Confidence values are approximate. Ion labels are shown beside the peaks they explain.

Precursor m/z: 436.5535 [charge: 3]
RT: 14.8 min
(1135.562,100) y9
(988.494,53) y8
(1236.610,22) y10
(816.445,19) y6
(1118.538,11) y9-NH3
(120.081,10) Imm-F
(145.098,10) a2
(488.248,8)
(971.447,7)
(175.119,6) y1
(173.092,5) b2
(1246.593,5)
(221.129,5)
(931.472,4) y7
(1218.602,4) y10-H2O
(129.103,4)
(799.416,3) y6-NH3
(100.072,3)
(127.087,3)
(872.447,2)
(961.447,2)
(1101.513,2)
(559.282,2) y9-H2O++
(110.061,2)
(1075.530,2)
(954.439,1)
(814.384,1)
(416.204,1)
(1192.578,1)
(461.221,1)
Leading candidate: ATFGDNKRNER, 99%
Modified residues: none
Calculated mass: 1306.6378 Da
Intensity explained: 83%
Bond coverage: 6 of 10
From protein: Prolyl endopeptidase-like (PREPL, Q4J6C6)

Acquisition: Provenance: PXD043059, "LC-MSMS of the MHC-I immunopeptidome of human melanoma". Organism: Homo sapiens. The sample: extract: MHC class I immunoprecipitated peptides. Proteolytic digestion was not part of the sample preparation. Which instrument? orbitrap.